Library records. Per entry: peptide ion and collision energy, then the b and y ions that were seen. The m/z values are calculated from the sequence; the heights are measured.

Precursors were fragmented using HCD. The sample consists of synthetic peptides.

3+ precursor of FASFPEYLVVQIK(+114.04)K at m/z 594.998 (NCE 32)
• 147.113=1899 = y1
• 219.113=3101 = b2
• 306.145=1500 = b3
• 315.700=400 = y4 2+
• 365.235=800 = y5 2+
• 389.251=5400 = y2
• 502.335=5298 = y3
• 630.393=5298 = y4
• 665.890=3201 = y10 2+
• 679.309=2000 = b6
• 729.462=10000 = y5
• 739.424=1200 = y11 2+
• 828.530=5298 = y6
• 842.372=2400 = b7
• 941.614=1899 = y7
• 955.456=1500 = b8
• 1104.678=1300 = y8
• 1233.720=500 = y9
• 1330.773=900 = y10

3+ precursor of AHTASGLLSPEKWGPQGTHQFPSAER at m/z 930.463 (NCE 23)
• 209.103=6665 = b2
• 976.474=6665 = y17 2+
• 1019.990=3333 = y18 2+
• 1076.532=3333 = y19 2+
• 1291.143=10000 = y24 2+

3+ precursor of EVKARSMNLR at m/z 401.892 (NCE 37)
• 175.119=6499 = y1
• 288.203=1200 = y2
• 388.713=1400 = y6 2+
• 402.246=2000 = y3
• 424.232=10000 = y7 2+
• 488.279=8799 = y8 2+
• 533.286=1300 = y4
• 537.814=1100 = y9 2+
• 620.318=3601 = y5

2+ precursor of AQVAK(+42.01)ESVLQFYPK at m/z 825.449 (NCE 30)
• 147.113=500 = y1
• 200.103=10000 = b2
• 244.166=4500 = y2
• 299.171=4900 = b3
• 370.208=1500 = b4
• 407.229=2200 = y3
• 540.314=900 = b5
• 554.297=1500 = y4
• 640.848=700 = y10 2+
• 669.357=500 = b6
• 676.366=300 = y11 2+
• 682.356=1700 = y5
• 725.901=200 = y12 2+
• 756.389=300 = b7
• 795.440=2500 = y6
• 855.457=300 = b8
• 894.508=900 = y7
• 968.541=300 = b9
• 981.540=3799 = y8
• 1096.600=100 = b10
• 1110.583=5298 = y9
• 1243.668=300 = b11
• 1280.688=3501 = y10
• 1351.726=4600 = y11
• 1450.794=2000 = y12

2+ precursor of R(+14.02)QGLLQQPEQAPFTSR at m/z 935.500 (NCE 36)
• 175.119=5200 = y1
• 262.151=1899 = y2
• 363.199=600 = y3
• 582.372=800 = b5
• 607.320=4399 = y5
• 632.344=700 = b11 2+
• 678.357=2300 = y6
• 710.431=3000 = b6
• 806.416=4900 = y7
• 838.489=7700 = b7
• 1032.511=10000 = y9
• 1064.585=5200 = b9
• 1160.569=3301 = y10
• 1192.643=2100 = b10
• 1263.680=7002 = b11
• 1288.628=2800 = y11
• 1401.712=1000 = y12
• 1514.796=800 = y13
• 1571.818=3000 = y14
• 1699.876=700 = y15

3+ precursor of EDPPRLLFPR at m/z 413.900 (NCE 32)
• 175.119=900 = y1
• 245.077=200 = b2
• 272.172=1100 = y2
• 401.258=900 = y6 2+
• 419.240=1100 = y3
• 449.785=10000 = y7 2+
• 498.311=9800 = y8 2+
• 532.324=500 = y4
• 645.408=800 = y5

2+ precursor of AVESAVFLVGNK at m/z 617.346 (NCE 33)
• 147.113=2700 = y1
• 171.113=10000 = b2
• 261.156=2500 = y2
• 300.155=1801 = b3
• 318.177=7500 = y3
• 339.203=200 = y6 2+
• 387.187=1600 = b4
• 417.246=6001 = y4
• 458.225=1000 = b5
• 530.330=4099 = y5
• 532.293=300 = y10 2+
• 557.293=800 = b6
• 677.398=7402 = y6
• 704.361=300 = b7
• 776.466=4600 = y7
• 817.445=200 = b8
• 847.504=2300 = y8
• 916.514=300 = b9
• 934.536=4700 = y9
• 973.535=300 = b10
• 1063.578=5400 = y10

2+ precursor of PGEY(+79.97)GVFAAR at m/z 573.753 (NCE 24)
• 155.081=3000 = b2
• 175.119=4099 = y1
• 246.156=2600 = y2
• 284.124=3601 = b3
• 317.193=5098 = y3
• 464.262=6699 = y4
• 496.716=1899 = y8 2+
• 525.226=6602 = y9 2+
• 527.154=3401 = b4
• 563.330=800 = y5
• 584.175=900 = b5
• 620.352=4500 = y6
• 683.244=4800 = b6
• 830.312=3701 = b7
• 863.381=5601 = y7
• 901.349=3401 = b8
• 972.386=1000 = b9
• 992.424=2200 = y8
• 1049.445=10000 = y9